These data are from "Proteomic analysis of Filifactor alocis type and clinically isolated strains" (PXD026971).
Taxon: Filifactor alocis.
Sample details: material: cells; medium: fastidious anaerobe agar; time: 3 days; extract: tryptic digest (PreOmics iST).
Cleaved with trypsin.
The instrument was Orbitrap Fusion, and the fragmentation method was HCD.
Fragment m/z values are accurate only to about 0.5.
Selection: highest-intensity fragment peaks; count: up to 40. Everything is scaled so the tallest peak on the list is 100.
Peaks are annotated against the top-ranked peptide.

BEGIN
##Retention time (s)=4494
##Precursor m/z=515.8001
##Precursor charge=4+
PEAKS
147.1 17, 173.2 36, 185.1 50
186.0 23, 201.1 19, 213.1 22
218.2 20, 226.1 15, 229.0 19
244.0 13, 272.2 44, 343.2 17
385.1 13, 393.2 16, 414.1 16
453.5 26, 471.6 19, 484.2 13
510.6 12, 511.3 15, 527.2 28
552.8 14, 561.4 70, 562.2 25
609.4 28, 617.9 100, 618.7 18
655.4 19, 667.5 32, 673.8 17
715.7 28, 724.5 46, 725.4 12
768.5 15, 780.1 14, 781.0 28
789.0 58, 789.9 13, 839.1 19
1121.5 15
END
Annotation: 147.1 -> y1, 218.2 -> y2, 527.2 -> y5, 655.4 -> y6, 768.5 -> y7, 453.5 -> y8(2+), 1121.5 -> y10, 561.4 -> y10(2+), 617.9 -> y11(2+), 667.5 -> y12(2+), 724.5 -> y13(2+), 789.0 -> y14(2+), 173.2 -> b2, 272.2 -> b3, 484.2 -> b5, 201.1 -> y2-NH3, 780.1 -> y14-H2O(2+), 385.1 -> b4 or y7(2+)
Candidate: GDVLVENVITDHIKPVIAK (confident, 99%)
Modifications: none
Molecular formula: C93H158N24O28
Cleavages seen: 13 of 18
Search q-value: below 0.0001
Protein: UDP-N-acetylglucosamine 1-carboxyvinyltransferase (murA, D6GR71)
Location: 259-277
Species: Filifactor alocis
Measured neutral mass: 2059.171 Da